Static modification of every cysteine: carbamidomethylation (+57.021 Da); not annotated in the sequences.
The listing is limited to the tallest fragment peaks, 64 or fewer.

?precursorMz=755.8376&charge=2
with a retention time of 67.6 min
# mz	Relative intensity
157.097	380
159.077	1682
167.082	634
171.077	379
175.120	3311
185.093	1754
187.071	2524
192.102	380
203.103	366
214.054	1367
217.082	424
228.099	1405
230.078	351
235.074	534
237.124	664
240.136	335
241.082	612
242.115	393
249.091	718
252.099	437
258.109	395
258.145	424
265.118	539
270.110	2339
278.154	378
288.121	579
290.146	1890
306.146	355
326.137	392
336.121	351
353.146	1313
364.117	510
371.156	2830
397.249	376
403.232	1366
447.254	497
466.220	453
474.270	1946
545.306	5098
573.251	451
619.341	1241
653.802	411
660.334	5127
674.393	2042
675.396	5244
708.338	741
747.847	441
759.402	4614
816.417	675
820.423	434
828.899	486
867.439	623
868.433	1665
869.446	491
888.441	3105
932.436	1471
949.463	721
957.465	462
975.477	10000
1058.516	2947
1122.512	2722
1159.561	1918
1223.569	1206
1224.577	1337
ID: DATTMSEVDSAIDR
Confidence in the match: confident
PTMs: none
Formula: C59H99N17O27S
Intensity explained: 26%
Bonds covered: 7 of 13
Order not fixed by the main ion series: D1-A2, M5-S10
Peak annotations: 159.077 a2 | 175.120 y1 | 187.071 b2 | 270.110 b3-H2O | 288.121 b3 | 290.146 y2 | 371.156 b4-H2O | 403.232 y3 | 474.270 y4 | 653.802 y12-H2O²⁺ | 1122.512 y10 | 1223.569 y11 | 1224.577 y11 13C

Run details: Enzyme: trypsin. What were the spectra measured on? Q Exactive.